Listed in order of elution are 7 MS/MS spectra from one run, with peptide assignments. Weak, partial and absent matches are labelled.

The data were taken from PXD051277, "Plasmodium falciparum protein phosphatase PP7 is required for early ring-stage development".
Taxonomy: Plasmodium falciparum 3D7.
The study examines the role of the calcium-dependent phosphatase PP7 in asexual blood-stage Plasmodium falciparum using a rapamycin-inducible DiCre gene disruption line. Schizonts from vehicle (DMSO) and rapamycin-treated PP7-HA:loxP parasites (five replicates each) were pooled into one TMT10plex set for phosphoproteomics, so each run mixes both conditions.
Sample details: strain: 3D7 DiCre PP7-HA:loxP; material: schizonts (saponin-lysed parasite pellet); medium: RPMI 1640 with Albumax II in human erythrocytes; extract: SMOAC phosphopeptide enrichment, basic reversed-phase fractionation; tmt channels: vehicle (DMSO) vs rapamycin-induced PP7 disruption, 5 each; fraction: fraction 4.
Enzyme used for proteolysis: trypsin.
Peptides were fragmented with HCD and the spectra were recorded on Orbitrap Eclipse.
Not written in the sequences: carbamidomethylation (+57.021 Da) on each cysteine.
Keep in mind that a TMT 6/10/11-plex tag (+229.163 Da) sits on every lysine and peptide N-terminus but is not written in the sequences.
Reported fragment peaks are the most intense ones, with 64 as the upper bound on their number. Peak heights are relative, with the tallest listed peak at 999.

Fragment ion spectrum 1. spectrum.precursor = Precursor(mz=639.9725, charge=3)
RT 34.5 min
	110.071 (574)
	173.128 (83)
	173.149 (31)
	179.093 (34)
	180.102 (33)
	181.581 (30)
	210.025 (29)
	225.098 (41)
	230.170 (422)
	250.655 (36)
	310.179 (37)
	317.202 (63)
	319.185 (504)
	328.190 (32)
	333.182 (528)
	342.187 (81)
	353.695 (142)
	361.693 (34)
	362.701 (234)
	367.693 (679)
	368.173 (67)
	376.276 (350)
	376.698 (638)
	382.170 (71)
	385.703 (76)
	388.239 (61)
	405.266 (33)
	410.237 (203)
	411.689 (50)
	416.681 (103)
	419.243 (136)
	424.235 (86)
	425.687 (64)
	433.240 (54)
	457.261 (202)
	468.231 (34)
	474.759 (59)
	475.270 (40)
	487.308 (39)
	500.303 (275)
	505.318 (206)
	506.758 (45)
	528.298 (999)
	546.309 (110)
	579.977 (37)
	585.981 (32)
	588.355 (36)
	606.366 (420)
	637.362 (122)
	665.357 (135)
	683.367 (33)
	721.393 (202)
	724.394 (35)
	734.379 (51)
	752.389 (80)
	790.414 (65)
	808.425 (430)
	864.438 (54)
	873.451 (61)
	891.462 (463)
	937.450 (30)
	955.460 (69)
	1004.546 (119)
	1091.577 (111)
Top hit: SASAHS[+79.9663]IM[+15.9949]SDTEK, 98%
Precursor mass error: +0.0 ppm
Intensity explained: 65%
Bonds covered: 12 of 12
Protein: Exported lipase 2 (PF3D7_1001600, Q8IK20)
Organism: Plasmodium falciparum
Assigned peaks:
	110.071 (574) = immonium H
	173.128 (83) = n/a
	173.149 (31) = n/a
	179.093 (34) = n/a
	180.102 (33) = n/a
	181.581 (30) = n/a
	210.025 (29) = n/a
	225.098 (41) = n/a
	230.170 (422) = intact tag
	250.655 (36) = n/a
	310.179 (37) = n/a
	317.202 (63) = b1
	319.185 (504) = n/a
	328.190 (32) = n/a
	333.182 (528) = b5-H2O^2+
	342.187 (81) = b5^2+
	353.695 (142) = n/a
	361.693 (34) = n/a
	362.701 (234) = n/a
	367.693 (679) = n/a
	368.173 (67) = n/a
	376.276 (350) = y1
	376.698 (638) = b6-H3PO4^2+
	382.170 (71) = n/a
	385.703 (76) = n/a
	388.239 (61) = b2
	405.266 (33) = n/a
	410.237 (203) = n/a
	411.689 (50) = n/a
	416.681 (103) = b6-H2O^2+
	419.243 (136) = n/a
	424.235 (86) = n/a
	425.687 (64) = b6^2+
	433.240 (54) = b7-H3PO4^2+
	457.261 (202) = b3-H2O
	468.231 (34) = n/a
	474.759 (59) = n/a
	475.270 (40) = b3
	487.308 (39) = y2-H2O
	500.303 (275) = n/a
	505.318 (206) = y2
	506.758 (45) = b8-H3PO4^2+
	528.298 (999) = b4-H2O
	546.309 (110) = b4
	579.977 (37) = n/a
	585.981 (32) = n/a
	588.355 (36) = y3-H2O
	606.366 (420) = y3
	637.362 (122) = n/a
	665.357 (135) = b5-H2O
	683.367 (33) = b5
	721.393 (202) = y4
	724.394 (35) = n/a
	734.379 (51) = n/a
	752.389 (80) = b6-H3PO4
	790.414 (65) = y5-H2O
	808.425 (430) = y5
	864.438 (54) = n/a
	873.451 (61) = n/a
	891.462 (463) = y6-CH4SO
	937.450 (30) = y6-H2O
	955.460 (69) = y6
	1004.546 (119) = y7-CH4SO
	1091.577 (111) = n/a

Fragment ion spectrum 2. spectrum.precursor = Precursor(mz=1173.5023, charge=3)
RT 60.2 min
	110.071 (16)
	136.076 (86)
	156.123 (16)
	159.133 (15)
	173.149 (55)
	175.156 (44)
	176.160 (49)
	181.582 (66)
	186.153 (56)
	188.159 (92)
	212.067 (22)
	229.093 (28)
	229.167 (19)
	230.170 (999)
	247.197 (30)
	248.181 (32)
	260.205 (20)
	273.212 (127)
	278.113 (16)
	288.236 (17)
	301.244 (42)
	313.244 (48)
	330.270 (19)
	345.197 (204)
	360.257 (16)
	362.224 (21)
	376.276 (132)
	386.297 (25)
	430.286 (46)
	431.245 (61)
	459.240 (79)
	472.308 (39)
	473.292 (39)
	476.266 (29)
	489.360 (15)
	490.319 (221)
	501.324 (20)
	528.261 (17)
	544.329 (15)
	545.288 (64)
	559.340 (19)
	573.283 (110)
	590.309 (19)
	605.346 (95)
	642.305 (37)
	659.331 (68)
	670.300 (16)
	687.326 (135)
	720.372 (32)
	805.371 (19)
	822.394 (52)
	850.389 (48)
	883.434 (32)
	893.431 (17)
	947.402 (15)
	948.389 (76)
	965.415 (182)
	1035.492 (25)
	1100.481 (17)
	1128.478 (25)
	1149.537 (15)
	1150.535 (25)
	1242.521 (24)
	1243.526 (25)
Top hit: DNNNYDYNENSY[+79.9663]DKNSM[+15.9949]YDDNK, 40%; or DNNNYDYNENSYDKNS[+79.9663]M[+15.9949]YDDNK, 25%; or DNNNYDYNENS[+79.9663]YDKNSM[+15.9949]YDDNK, 25%
Protein: Uncharacterized protein (PF3D7_0824800, Q8IB82)
Organism: Plasmodium falciparum
Assigned peaks for the first candidate:
	110.071 (16) = n/a
	136.076 (86) = immonium Y
	156.123 (16) = n/a
	159.133 (15) = n/a
	173.149 (55) = n/a
	175.156 (44) = n/a
	176.160 (49) = n/a
	181.582 (66) = n/a
	186.153 (56) = n/a
	188.159 (92) = n/a
	212.067 (22) = n/a
	229.093 (28) = internal NN
	229.167 (19) = n/a
	230.170 (999) = intact tag
	247.197 (30) = n/a
	248.181 (32) = n/a
	260.205 (20) = n/a
	273.212 (127) = n/a
	278.113 (16) = internal NY
	288.236 (17) = n/a
	301.244 (42) = n/a
	313.244 (48) = n/a
	330.270 (19) = n/a
	345.197 (204) = b1
	360.257 (16) = n/a
	362.224 (21) = n/a
	376.276 (132) = y1
	386.297 (25) = n/a
	430.286 (46) = n/a
	431.245 (61) = a2
	459.240 (79) = b2
	472.308 (39) = y2-H2O
	473.292 (39) = y2-NH3
	476.266 (29) = n/a
	489.360 (15) = n/a
	490.319 (221) = y2
	501.324 (20) = n/a
	528.261 (17) = n/a
	544.329 (15) = n/a
	545.288 (64) = a3
	559.340 (19) = internal KNS
	573.283 (110) = b3
	590.309 (19) = n/a
	605.346 (95) = y3
	642.305 (37) = n/a
	659.331 (68) = a4
	670.300 (16) = b4-NH3
	687.326 (135) = b4
	720.372 (32) = y4
	805.371 (19) = n/a
	822.394 (52) = a5
	850.389 (48) = b5
	883.434 (32) = y5
	893.431 (17) = n/a
	947.402 (15) = b6-H2O
	948.389 (76) = b6-NH3
	965.415 (182) = b6
	1035.492 (25) = n/a
	1100.481 (17) = y7-NH3
	1128.478 (25) = b7
	1149.537 (15) = n/a
	1150.535 (25) = n/a
	1242.521 (24) = b8
	1243.526 (25) = b8 M+1

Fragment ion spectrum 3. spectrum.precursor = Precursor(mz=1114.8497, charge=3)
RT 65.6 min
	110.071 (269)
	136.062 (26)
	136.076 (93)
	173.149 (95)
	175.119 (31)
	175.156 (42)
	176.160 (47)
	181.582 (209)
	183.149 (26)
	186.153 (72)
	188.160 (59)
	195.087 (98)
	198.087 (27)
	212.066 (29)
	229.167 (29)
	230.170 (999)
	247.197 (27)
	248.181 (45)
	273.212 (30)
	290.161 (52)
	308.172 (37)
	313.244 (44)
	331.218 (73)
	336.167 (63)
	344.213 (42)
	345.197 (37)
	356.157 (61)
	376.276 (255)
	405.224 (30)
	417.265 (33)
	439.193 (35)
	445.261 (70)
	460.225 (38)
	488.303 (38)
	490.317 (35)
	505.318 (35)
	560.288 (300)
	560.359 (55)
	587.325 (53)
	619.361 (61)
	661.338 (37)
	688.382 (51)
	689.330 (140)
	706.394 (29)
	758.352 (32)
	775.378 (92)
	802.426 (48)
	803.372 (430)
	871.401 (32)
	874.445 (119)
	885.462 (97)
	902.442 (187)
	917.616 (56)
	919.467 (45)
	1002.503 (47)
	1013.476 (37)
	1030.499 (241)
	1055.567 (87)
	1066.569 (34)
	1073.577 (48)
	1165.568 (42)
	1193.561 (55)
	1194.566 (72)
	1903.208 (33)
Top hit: TNDENVQYPSGNTEPIHGIM[+15.9949]NS[+79.9663]NEK, 75%; or TNDENVQYPS[+79.9663]GNTEPIHGIM[+15.9949]NSNEK, 10%; or TNDENVQYPSGNT[+79.9663]EPIHGIM[+15.9949]NSNEK, 10%
Protein: K Homology domain-containing protein (PF3D7_1359600, A0A5K1K8U0)
Organism: Plasmodium falciparum
Assigned peaks for the first candidate:
	110.071 (269) = immonium H
	136.062 (26) = n/a
	136.076 (93) = immonium Y
	173.149 (95) = n/a
	175.119 (31) = n/a
	175.156 (42) = n/a
	176.160 (47) = n/a
	181.582 (209) = n/a
	183.149 (26) = n/a
	186.153 (72) = n/a
	188.160 (59) = n/a
	195.087 (98) = internal HG
	198.087 (27) = n/a
	212.066 (29) = n/a
	229.167 (29) = n/a
	230.170 (999) = intact tag
	247.197 (27) = n/a
	248.181 (45) = n/a
	273.212 (30) = n/a
	290.161 (52) = n/a
	308.172 (37) = internal IHG
	313.244 (44) = n/a
	331.218 (73) = b1
	336.167 (63) = n/a
	344.213 (42) = n/a
	345.197 (37) = n/a
	356.157 (61) = internal PSGN
	376.276 (255) = y1
	405.224 (30) = internal PIHG
	417.265 (33) = a2
	439.193 (35) = n/a
	445.261 (70) = b2
	460.225 (38) = n/a
	488.303 (38) = n/a
	490.317 (35) = n/a
	505.318 (35) = y2
	560.288 (300) = b3
	560.359 (55) = n/a
	587.325 (53) = n/a
	619.361 (61) = y3
	661.338 (37) = a4
	688.382 (51) = y4-H3PO4
	689.330 (140) = b4
	706.394 (29) = n/a
	758.352 (32) = n/a
	775.378 (92) = a5
	802.426 (48) = y5-H3PO4
	803.372 (430) = b5
	871.401 (32) = n/a
	874.445 (119) = a6
	885.462 (97) = n/a
	902.442 (187) = b6
	917.616 (56) = n/a
	919.467 (45) = n/a
	1002.503 (47) = a7
	1013.476 (37) = b7-NH3
	1030.499 (241) = b7
	1055.567 (87) = n/a
	1066.569 (34) = n/a
	1073.577 (48) = n/a
	1165.568 (42) = a8
	1193.561 (55) = b8
	1194.566 (72) = b8 M+1
	1903.208 (33) = n/a

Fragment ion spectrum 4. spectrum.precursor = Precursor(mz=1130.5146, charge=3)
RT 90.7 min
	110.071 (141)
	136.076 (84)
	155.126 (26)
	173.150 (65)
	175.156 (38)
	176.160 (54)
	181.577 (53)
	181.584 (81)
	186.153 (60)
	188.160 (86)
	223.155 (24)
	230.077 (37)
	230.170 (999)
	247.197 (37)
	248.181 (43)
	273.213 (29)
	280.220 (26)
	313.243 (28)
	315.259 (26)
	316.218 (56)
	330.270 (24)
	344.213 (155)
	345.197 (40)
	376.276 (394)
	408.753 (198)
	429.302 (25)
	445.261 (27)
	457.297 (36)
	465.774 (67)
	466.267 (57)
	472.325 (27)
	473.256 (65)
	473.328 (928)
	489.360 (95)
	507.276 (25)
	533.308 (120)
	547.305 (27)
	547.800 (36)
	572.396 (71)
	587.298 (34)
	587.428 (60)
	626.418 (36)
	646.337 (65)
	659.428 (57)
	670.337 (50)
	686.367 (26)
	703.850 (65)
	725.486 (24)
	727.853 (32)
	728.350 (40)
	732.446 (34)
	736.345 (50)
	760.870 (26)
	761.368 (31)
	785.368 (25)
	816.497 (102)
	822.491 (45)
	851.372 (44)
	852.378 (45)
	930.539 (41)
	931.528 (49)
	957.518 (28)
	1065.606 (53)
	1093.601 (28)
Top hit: NENT[+79.9663]S[+79.9663]EVNDYSKEDIEGDENLK, 40%; or NENT[+79.9663]SEVNDYS[+79.9663]KEDIEGDENLK, 15%; or NENT[+79.9663]SEVNDY[+79.9663]SKEDIEGDENLK, 10%; or NENTS[+79.9663]EVNDYS[+79.9663]KEDIEGDENLK, 10%
Assigned peaks for the first candidate:
	110.071 (141) = n/a
	136.076 (84) = immonium Y
	155.126 (26) = n/a
	173.150 (65) = n/a
	175.156 (38) = n/a
	176.160 (54) = n/a
	181.577 (53) = n/a
	181.584 (81) = n/a
	186.153 (60) = n/a
	188.160 (86) = n/a
	223.155 (24) = n/a
	230.077 (37) = n/a
	230.170 (999) = intact tag
	247.197 (37) = n/a
	248.181 (43) = n/a
	273.213 (29) = n/a
	280.220 (26) = n/a
	313.243 (28) = n/a
	315.259 (26) = n/a
	316.218 (56) = a1
	330.270 (24) = n/a
	344.213 (155) = b1
	345.197 (40) = n/a
	376.276 (394) = y1
	408.753 (198) = n/a
	429.302 (25) = n/a
	445.261 (27) = a2
	457.297 (36) = n/a
	465.774 (67) = n/a
	466.267 (57) = n/a
	472.325 (27) = n/a
	473.256 (65) = b2
	473.328 (928) = n/a
	489.360 (95) = y2
	507.276 (25) = n/a
	533.308 (120) = n/a
	547.305 (27) = n/a
	547.800 (36) = n/a
	572.396 (71) = n/a
	587.298 (34) = b3
	587.428 (60) = n/a
	626.418 (36) = n/a
	646.337 (65) = n/a
	659.428 (57) = n/a
	670.337 (50) = b4-H3PO4
	686.367 (26) = n/a
	703.850 (65) = n/a
	725.486 (24) = n/a
	727.853 (32) = n/a
	728.350 (40) = n/a
	732.446 (34) = y4
	736.345 (50) = n/a
	760.870 (26) = n/a
	761.368 (31) = n/a
	785.368 (25) = n/a
	816.497 (102) = n/a
	822.491 (45) = n/a
	851.372 (44) = n/a
	852.378 (45) = n/a
	930.539 (41) = n/a
	931.528 (49) = n/a
	957.518 (28) = n/a
	1065.606 (53) = n/a
	1093.601 (28) = n/a

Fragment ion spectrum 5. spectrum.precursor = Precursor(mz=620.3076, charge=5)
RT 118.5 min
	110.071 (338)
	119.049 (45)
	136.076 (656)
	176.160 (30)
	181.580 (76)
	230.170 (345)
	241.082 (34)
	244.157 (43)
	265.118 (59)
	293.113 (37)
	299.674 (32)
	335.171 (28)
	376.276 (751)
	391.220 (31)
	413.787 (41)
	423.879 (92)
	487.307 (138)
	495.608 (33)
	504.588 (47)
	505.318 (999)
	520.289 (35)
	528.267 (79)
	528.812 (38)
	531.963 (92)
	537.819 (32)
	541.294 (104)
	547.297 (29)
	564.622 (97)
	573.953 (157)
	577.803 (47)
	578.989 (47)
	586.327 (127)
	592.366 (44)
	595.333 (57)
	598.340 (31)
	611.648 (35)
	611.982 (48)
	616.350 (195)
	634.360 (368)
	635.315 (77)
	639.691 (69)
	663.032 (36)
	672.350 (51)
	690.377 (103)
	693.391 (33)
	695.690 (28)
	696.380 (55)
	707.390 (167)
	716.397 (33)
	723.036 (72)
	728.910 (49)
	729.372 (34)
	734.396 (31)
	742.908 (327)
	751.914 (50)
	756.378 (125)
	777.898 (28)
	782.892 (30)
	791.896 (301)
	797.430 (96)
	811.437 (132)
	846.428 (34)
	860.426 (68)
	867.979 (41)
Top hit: KRT[+79.9663]DDDIEAHLLS[+79.9663]STYEEK, 50%; or KRT[+79.9663]DDDIEAHLLSS[+79.9663]TYEEK, 35%; or KRT[+79.9663]DDDIEAHLLSST[+79.9663]YEEK, 15%
Protein: V-type proton ATPase subunit a, putative (PF3D7_0806800, Q8IAQ8)
Organism: Plasmodium falciparum
Assigned peaks for the first candidate:
	110.071 (338) = immonium H
	119.049 (45) = n/a
	136.076 (656) = immonium Y
	176.160 (30) = n/a
	181.580 (76) = n/a
	230.170 (345) = intact tag
	241.082 (34) = n/a
	244.157 (43) = y2-H2O^2+
	265.118 (59) = internal TY
	293.113 (37) = internal YE
	299.674 (32) = n/a
	335.171 (28) = n/a
	376.276 (751) = y1
	391.220 (31) = n/a
	413.787 (41) = b3-H3PO4^2+
	423.879 (92) = b6^3+
	487.307 (138) = y2-H2O
	495.608 (33) = n/a
	504.588 (47) = b8^3+
	505.318 (999) = y2
	520.289 (35) = b4^2+
	528.267 (79) = b9^3+
	528.812 (38) = b5-H3PO4^2+
	531.963 (92) = n/a
	537.819 (32) = n/a
	541.294 (104) = n/a
	547.297 (29) = n/a
	564.622 (97) = n/a
	573.953 (157) = b10^3+
	577.803 (47) = b5^2+
	578.989 (47) = n/a
	586.327 (127) = b6-H3PO4^2+
	592.366 (44) = n/a
	595.333 (57) = n/a
	598.340 (31) = n/a
	611.648 (35) = b11^3+
	611.982 (48) = b11^3+ M+1
	616.350 (195) = y3-H2O
	634.360 (368) = y3
	635.315 (77) = b6^2+
	639.691 (69) = n/a
	663.032 (36) = n/a
	672.350 (51) = n/a
	690.377 (103) = n/a
	693.391 (33) = n/a
	695.690 (28) = n/a
	696.380 (55) = n/a
	707.390 (167) = b8-H3PO4^2+
	716.397 (33) = n/a
	723.036 (72) = n/a
	728.910 (49) = n/a
	729.372 (34) = n/a
	734.396 (31) = n/a
	742.908 (327) = b9-H3PO4^2+
	751.914 (50) = n/a
	756.378 (125) = b8^2+
	777.898 (28) = n/a
	782.892 (30) = b9-H2O^2+
	791.896 (301) = b9^2+
	797.430 (96) = y4
	811.437 (132) = b10-H3PO4^2+
	846.428 (34) = n/a
	860.426 (68) = b10^2+
	867.979 (41) = b11-H3PO4^2+

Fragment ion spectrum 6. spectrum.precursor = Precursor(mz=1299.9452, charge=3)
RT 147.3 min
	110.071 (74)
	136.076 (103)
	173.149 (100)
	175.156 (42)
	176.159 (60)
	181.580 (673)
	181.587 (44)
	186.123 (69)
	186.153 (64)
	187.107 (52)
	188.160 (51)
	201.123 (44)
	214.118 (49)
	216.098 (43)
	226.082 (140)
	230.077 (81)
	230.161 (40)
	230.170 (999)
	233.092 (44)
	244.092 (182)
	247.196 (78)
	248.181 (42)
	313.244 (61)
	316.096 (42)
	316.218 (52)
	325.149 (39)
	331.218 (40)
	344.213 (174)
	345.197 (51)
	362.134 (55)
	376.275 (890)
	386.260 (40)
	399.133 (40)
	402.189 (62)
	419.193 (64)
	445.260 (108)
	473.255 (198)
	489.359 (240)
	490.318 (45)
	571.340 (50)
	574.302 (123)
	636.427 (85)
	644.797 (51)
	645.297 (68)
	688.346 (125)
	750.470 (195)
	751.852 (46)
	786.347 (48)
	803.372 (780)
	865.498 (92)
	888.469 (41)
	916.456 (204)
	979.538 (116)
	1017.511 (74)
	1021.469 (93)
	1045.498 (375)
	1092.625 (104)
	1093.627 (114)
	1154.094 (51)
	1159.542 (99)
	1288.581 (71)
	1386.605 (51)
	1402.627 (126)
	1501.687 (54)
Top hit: NETNDLENENVVTS[+79.9663]MDVSYENVLNDNFIK, 30%; or NETNDLENENVVTSMDVS[+79.9663]YENVLNDNFIK, 30%; or NETNDLENENVVTSMDVSY[+79.9663]ENVLNDNFIK, 20%; or NETNDLENENVVT[+79.9663]SMDVSYENVLNDNFIK, 20%
Protein: GRIP and coiled-coil domain-containing protein (PF3D7_0305200, O97237)
Organism: Plasmodium falciparum
Assigned peaks for the first candidate:
	110.071 (74) = n/a
	136.076 (103) = immonium Y
	173.149 (100) = n/a
	175.156 (42) = n/a
	176.159 (60) = n/a
	181.580 (673) = n/a
	181.587 (44) = n/a
	186.123 (69) = internal NV-CO
	186.153 (64) = n/a
	187.107 (52) = internal VS
	188.160 (51) = n/a
	201.123 (44) = internal VT
	214.118 (49) = internal NV
	216.098 (43) = internal TN
	226.082 (140) = internal EN-H2O
	230.077 (81) = internal ND
	230.161 (40) = n/a
	230.170 (999) = intact tag
	233.092 (44) = n/a
	244.092 (182) = internal EN
	247.196 (78) = n/a
	248.181 (42) = n/a
	313.244 (61) = n/a
	316.096 (42) = n/a
	316.218 (52) = a1
	325.149 (39) = n/a
	331.218 (40) = n/a
	344.213 (174) = b1
	345.197 (51) = n/a
	362.134 (55) = n/a
	376.275 (890) = y1
	386.260 (40) = n/a
	399.133 (40) = n/a
	402.189 (62) = n/a
	419.193 (64) = n/a
	445.260 (108) = a2
	473.255 (198) = b2
	489.359 (240) = y2
	490.318 (45) = n/a
	571.340 (50) = n/a
	574.302 (123) = b3
	636.427 (85) = y3
	644.797 (51) = n/a
	645.297 (68) = n/a
	688.346 (125) = b4
	750.470 (195) = y4
	751.852 (46) = n/a
	786.347 (48) = b5-NH3
	803.372 (780) = b5
	865.498 (92) = y5
	888.469 (41) = n/a
	916.456 (204) = b6
	979.538 (116) = y6
	1017.511 (74) = n/a
	1021.469 (93) = n/a
	1045.498 (375) = b7
	1092.625 (104) = y7
	1093.627 (114) = y7 M+1
	1154.094 (51) = n/a
	1159.542 (99) = b8
	1288.581 (71) = b9
	1386.605 (51) = n/a
	1402.627 (126) = b10
	1501.687 (54) = b11

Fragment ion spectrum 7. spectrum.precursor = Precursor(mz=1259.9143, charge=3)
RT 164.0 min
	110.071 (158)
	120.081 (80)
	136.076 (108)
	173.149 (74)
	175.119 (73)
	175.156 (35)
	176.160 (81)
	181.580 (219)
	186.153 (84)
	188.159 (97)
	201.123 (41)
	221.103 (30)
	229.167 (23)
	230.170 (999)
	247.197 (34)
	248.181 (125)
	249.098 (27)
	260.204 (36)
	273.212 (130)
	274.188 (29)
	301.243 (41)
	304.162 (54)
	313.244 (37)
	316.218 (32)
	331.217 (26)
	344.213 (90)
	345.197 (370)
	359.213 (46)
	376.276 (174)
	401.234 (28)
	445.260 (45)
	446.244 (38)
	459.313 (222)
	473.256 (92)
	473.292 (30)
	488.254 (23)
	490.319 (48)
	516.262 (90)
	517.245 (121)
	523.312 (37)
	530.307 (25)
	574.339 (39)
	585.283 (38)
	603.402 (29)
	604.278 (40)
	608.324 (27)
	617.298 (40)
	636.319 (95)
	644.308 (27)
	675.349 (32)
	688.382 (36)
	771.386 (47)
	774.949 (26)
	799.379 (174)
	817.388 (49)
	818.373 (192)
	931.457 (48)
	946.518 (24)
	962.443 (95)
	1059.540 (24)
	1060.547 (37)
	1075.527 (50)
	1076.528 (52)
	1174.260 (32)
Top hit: NGDS[+79.9663]VDIFSSLDDLES[+79.9663]VKDEIENDM[+15.9949]K, 40%; or NGDSVDIFS[+79.9663]SLDDLES[+79.9663]VKDEIENDM[+15.9949]K, 15%; or NGDS[+79.9663]VDIFSS[+79.9663]LDDLESVKDEIENDM[+15.9949]K, 10%; or NGDS[+79.9663]VDIFS[+79.9663]SLDDLESVKDEIENDM[+15.9949]K, 10%
Assigned peaks for the first candidate:
	110.071 (158) = n/a
	120.081 (80) = immonium F
	136.076 (108) = n/a
	173.149 (74) = n/a
	175.119 (73) = n/a
	175.156 (35) = n/a
	176.160 (81) = n/a
	181.580 (219) = n/a
	186.153 (84) = n/a
	188.159 (97) = n/a
	201.123 (41) = n/a
	221.103 (30) = n/a
	229.167 (23) = n/a
	230.170 (999) = intact tag
	247.197 (34) = n/a
	248.181 (125) = n/a
	249.098 (27) = n/a
	260.204 (36) = n/a
	273.212 (130) = n/a
	274.188 (29) = n/a
	301.243 (41) = n/a
	304.162 (54) = n/a
	313.244 (37) = n/a
	316.218 (32) = a1
	331.217 (26) = n/a
	344.213 (90) = b1
	345.197 (370) = n/a
	359.213 (46) = n/a
	376.276 (174) = y1
	401.234 (28) = b2
	445.260 (45) = n/a
	446.244 (38) = n/a
	459.313 (222) = y2-CH4SO
	473.256 (92) = n/a
	473.292 (30) = n/a
	488.254 (23) = n/a
	490.319 (48) = n/a
	516.262 (90) = b3
	517.245 (121) = n/a
	523.312 (37) = y2
	530.307 (25) = n/a
	574.339 (39) = y3-CH4SO
	585.283 (38) = b4-H3PO4
	603.402 (29) = n/a
	604.278 (40) = n/a
	608.324 (27) = n/a
	617.298 (40) = n/a
	636.319 (95) = n/a
	644.308 (27) = n/a
	675.349 (32) = n/a
	688.382 (36) = y4-CH4SO
	771.386 (47) = n/a
	774.949 (26) = n/a
	799.379 (174) = b6-H3PO4
	817.388 (49) = n/a
	818.373 (192) = n/a
	931.457 (48) = y11^2+
	946.518 (24) = n/a
	962.443 (95) = n/a
	1059.540 (24) = b8-H3PO4
	1060.547 (37) = n/a
	1075.527 (50) = n/a
	1076.528 (52) = n/a
	1174.260 (32) = n/a